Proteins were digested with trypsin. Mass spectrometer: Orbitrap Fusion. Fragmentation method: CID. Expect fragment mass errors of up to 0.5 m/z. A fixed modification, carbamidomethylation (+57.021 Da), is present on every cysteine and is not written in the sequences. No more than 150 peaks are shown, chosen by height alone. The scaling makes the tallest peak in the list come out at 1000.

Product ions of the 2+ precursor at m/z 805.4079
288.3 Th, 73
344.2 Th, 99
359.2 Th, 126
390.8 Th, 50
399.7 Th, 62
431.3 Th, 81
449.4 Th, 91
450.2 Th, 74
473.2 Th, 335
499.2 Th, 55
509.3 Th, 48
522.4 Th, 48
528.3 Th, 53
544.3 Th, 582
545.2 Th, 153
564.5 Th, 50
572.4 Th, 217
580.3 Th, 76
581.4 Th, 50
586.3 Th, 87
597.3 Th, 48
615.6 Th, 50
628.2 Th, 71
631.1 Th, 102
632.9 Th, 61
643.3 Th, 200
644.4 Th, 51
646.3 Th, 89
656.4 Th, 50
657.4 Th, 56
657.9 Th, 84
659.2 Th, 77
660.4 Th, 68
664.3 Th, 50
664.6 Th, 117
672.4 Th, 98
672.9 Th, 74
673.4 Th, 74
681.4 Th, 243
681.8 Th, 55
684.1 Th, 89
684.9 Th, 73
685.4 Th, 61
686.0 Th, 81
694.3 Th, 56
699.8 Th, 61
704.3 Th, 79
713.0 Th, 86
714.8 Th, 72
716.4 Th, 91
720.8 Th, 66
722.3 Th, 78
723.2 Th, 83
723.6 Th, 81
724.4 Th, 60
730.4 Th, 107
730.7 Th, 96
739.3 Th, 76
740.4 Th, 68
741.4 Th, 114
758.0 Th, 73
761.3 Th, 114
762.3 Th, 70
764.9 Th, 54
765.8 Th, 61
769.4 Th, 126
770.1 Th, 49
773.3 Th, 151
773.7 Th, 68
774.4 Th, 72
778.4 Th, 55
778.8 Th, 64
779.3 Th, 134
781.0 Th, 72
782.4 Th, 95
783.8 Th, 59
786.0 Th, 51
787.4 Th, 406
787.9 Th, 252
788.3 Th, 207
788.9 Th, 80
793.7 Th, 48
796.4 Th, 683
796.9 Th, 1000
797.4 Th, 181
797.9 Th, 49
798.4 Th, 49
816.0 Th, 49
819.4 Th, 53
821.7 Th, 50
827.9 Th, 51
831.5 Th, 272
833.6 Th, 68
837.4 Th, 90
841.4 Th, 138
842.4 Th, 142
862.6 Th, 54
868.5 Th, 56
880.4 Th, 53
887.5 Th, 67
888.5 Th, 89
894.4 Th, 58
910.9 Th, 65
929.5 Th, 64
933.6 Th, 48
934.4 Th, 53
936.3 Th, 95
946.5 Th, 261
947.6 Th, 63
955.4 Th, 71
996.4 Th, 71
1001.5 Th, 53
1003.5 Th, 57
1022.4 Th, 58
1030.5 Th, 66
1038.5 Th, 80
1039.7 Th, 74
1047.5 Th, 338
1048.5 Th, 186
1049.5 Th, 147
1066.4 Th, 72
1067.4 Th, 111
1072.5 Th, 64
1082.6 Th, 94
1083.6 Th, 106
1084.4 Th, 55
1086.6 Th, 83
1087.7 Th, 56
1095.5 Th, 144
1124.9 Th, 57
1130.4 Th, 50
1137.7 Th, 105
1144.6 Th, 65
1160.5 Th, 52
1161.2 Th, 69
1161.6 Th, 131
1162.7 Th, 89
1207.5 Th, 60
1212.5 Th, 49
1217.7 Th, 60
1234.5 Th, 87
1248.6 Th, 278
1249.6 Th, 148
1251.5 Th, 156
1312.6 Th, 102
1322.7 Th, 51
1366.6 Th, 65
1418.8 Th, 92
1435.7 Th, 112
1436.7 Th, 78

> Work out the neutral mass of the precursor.
Evaluating 2 × (m/z − 1.00728) gives 1608.801 Da.

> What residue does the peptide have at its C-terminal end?
R, that is, arginine.

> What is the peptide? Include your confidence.
FTLSNTDTSVANALR (very strong, 99%)

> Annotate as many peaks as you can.
288.3 y2, 344.2 b3-18, 359.2 y3, 431.3 b4-18, 473.2 y4, 544.3 y5, 643.3 y6, 644.4 y6 13C, 646.3 b6-18, 664.3 b6, 681.4 y13^2+, 730.4 y7, 761.3 b7-18, 779.3 b7, 796.9 precursor-18^2+, 831.5 y8, 880.4 b8, 946.5 y9, 947.6 y9 13C, 1030.5 y10-17, 1047.5 y10, 1066.4 b10, 1137.7 b11, 1144.6 y11-17, 1161.6 y11, 1162.7 y11 13C, 1234.5 b12-17, 1248.6 y12, 1249.6 y12 13C, 1251.5 b12, 1322.7 b13, 1418.8 b14-17, 1435.7 b14, 1436.7 b14 13C

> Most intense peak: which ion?
The ion observed at m/z 796.9 is precursor-18^2+. It represents the whole peptide after loss of water.

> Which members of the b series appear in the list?
b6, b7, b8, b10, b11, b12, b13 and b14.

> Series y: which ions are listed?
y2, y3, y4, y5, y6, y7, y8, y9, y10, y11, y12 and y13.